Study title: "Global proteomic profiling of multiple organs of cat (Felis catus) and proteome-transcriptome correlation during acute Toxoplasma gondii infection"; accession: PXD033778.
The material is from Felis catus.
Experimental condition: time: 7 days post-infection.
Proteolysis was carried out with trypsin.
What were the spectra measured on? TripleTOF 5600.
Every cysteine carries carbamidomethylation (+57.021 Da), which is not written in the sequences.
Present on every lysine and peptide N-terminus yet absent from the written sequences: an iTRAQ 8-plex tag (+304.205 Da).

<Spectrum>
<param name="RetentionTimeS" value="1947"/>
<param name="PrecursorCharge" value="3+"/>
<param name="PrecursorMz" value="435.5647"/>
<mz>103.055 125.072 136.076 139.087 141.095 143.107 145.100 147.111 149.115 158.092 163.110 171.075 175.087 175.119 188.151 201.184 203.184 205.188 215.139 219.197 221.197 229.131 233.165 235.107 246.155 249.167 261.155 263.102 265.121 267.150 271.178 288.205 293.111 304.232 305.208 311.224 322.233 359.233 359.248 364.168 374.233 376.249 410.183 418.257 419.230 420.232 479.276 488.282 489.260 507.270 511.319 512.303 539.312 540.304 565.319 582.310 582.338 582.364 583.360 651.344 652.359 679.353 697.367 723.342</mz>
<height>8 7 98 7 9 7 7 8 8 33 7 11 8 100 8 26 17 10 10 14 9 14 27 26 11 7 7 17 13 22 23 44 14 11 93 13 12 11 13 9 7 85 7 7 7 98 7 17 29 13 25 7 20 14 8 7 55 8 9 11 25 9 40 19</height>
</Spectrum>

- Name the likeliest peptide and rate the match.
  DSTDFFIR
Estimated probability: 99%

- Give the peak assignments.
  y1-NH3 (158.092), y1 (175.119), y2-NH3 (271.178), y2 (288.205), b1 (420.232), a2 (479.276), b2-H2O (489.260), b2 (507.270), y4-NH3 (565.319), y4 (582.338), y5-H2O (679.353), y5 (697.367), b4 (723.342)

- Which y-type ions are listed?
  y1, y2, y4 and y5.

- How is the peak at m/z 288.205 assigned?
  The ion observed at m/z 288.205 is y2. It represents the last 2 residues (IR), charge 1+.